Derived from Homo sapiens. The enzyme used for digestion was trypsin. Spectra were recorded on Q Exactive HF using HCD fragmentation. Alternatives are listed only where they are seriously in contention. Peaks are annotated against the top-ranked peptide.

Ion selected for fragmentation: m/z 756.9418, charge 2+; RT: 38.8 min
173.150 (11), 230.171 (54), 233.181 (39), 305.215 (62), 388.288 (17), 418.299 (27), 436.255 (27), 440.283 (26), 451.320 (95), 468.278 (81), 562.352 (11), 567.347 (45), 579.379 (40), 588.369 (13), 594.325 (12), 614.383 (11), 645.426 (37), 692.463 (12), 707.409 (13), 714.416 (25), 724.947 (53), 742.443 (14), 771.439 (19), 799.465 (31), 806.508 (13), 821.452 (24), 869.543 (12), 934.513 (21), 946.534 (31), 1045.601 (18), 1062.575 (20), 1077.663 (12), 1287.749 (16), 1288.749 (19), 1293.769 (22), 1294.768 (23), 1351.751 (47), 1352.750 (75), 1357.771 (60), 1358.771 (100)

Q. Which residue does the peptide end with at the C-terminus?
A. Lysine (K)

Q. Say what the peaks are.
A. 451.320 (y(1)), 579.379 (y(2)), 742.443 (y(3)), 799.465 (y(4)), 946.534 (y(5)), 1045.601 (y(6)), 468.278 (b(1)), 567.347 (b(2)), 714.416 (b(3)), 771.439 (b(4)), 562.352 (y(2)-NH3), 440.283 (a(1)), 305.215 (tag ion)

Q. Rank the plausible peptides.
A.
1) (+304.21)-YVFGYQK(+304.21) - 99%

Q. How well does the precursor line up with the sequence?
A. m/z calculated: 756.9389. Resulting error: +3.8 ppm.

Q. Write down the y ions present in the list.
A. y1, y2, y3, y4, y5 and y6.

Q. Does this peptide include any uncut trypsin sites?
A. It has none.